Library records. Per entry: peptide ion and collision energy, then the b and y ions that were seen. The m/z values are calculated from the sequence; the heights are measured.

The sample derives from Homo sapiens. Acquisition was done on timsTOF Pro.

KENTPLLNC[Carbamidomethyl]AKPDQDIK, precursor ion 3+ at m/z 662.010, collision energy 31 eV
537.766 793 y9²⁺
570.288 261 b5
651.330 472 y11²⁺
683.372 607 b6
715.362 402 y6
741.375 557 b13²⁺
756.398 477 y13²⁺
796.456 999 b7
862.917 482 b15²⁺
910.499 271 b8
919.459 517 b16²⁺
1188.568 432 y10

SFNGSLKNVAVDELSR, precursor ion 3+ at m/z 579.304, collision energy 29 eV
262.151 999 y2
395.209 947 y7²⁺
504.278 930 y4
606.288 495 b6
622.354 764 y11²⁺
737.880 842 b14²⁺
789.410 599 y7

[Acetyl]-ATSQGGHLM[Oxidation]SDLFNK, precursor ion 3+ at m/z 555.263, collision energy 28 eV
261.156 634 y2
397.693 36 b8²⁺
435.705 523 y7²⁺
572.240 313 b11²⁺
759.338 373 b14²⁺
794.379 999 b8
870.403 527 y7

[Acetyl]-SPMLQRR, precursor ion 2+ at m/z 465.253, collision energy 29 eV
358.143 580 b3
459.279 999 y3
471.227 541 b4
572.363 690 y4
599.286 374 b5
703.403 644 y5
800.456 586 y6

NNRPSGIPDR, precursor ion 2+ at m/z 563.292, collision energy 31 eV
385.194 217 b3
387.199 390 y3
557.304 246 y5
569.279 170 b5
626.300 296 b6
644.336 214 y6
739.385 410 b7
741.389 999 y7
951.464 366 b9

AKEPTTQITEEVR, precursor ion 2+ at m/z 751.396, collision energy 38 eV
274.187 885 y2
329.182 359 b3
633.320 587 y5
746.404 237 y6
869.473 675 b8
874.463 780 y7
975.511 999 y8
1173.611 622 y10
1302.654 254 y11

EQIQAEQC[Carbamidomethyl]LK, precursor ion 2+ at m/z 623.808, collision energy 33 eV
677.329 999 y5
699.331 805 b6
748.366 826 y6
827.389 582 b7
876.424 259 y7
989.508 244 y8

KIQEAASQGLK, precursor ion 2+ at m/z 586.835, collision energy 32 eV
317.218 551 y3
445.277 565 y4
532.309 613 y5
570.325 538 b5
603.346 365 y6
641.362 586 b6
674.383 62 y7
728.394 427 b7
803.426 358 y8
913.474 482 b9
931.484 999 y9
1044.568 420 y10

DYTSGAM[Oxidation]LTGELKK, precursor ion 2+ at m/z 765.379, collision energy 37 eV
279.098 907 b2
380.145 991 b3
388.292 646 y3
574.356 865 y5
675.404 613 y6
742.271 672 b7
788.488 562 y7
935.523 999 y8
956.403 327 b9
1006.560 185 y9
1063.582 311 y10
1150.614 193 y11

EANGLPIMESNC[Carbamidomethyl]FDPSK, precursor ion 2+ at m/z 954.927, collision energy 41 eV
315.130 860 b3
331.198 613 y3
372.151 839 b4
485.235 787 b5
582.288 554 b6
593.293 802 y5
695.372 591 b7
753.324 795 y6
826.413 401 b8
867.367 605 y7
954.399 737 y8
955.455 999 b9
1083.441 321 y9
1214.482 401 y10
1327.566 532 y11
1424.618 962 y12

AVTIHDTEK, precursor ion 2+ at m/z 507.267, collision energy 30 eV
272.160 266 b3
276.155 330 y2
377.203 272 y3
492.230 326 y4
629.289 999 y5
637.330 306 b6
742.373 410 y6
843.421 726 y7
867.421 279 b8
942.489 229 y8

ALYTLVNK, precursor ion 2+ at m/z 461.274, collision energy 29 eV
261.156 363 y2
360.224 322 y3
449.239 314 b4
473.308 396 y4
574.356 930 y5
737.419 999 y6
850.503 404 y7